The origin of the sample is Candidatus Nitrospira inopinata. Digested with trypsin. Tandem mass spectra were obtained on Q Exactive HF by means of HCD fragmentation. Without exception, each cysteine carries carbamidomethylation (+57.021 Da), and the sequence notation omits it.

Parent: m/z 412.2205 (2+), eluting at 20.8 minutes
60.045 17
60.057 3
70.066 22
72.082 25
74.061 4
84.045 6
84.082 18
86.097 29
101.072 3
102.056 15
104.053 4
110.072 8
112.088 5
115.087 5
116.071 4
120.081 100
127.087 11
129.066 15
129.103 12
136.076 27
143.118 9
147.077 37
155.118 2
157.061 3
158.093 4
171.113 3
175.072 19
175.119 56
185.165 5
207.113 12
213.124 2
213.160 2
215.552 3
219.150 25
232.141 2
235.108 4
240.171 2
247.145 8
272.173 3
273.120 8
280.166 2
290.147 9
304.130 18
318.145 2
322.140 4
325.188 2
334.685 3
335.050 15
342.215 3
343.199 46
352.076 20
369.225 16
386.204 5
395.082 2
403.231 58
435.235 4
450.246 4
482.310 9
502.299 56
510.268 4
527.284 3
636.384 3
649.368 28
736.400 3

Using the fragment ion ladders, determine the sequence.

Neutral precursor mass: 822.426 Da, from m/z 412.2205 at charge 2+.

The y series goes from the C-terminus, and its starting value is water plus a proton (19.018):
y1 175.119: +156.101 = R
y2 290.147: +115.028 = D
y3 403.231: +113.084 = L/I
y4 502.299: +99.068 = V
y5 649.368: +147.069 = F
y6 736.400: +87.032 = S
From the last y ion to the intact peptide (MH+): 87.03 = S

b ions read from the N-terminal end; the starting point is a proton (1.007):
b2 175.072: +174.065 = possibly S + S
b3 322.140: +147.068 = F

This spectrum was matched to SSFVIDR, which has a computed mass of 822.424 Da. These steps cannot tell L from I.

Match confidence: very strong, 99%
Marked peaks:
  60.045 a_1
  72.082 Imm-V
  86.097 Imm-L/I
  112.088 Imm-R-NH3
  120.081 Imm-F
  147.077 a_2
  157.061 b_2-H2O
  158.093 y_1-NH3
  175.072 b_2
  175.119 y_1
  185.165 internal VI-CO
  207.113 internal SF-CO
  213.160 internal VI
  219.150 internal FV-CO
  235.108 internal SF
  247.145 internal FV
  273.120 y_2-NH3
  290.147 y_2
  304.130 b_3-H2O
  322.140 b_3
  325.188 y_5(2+)
  386.204 y_3-NH3
  403.231 y_3
  502.299 y_4
  649.368 y_5
  736.400 y_6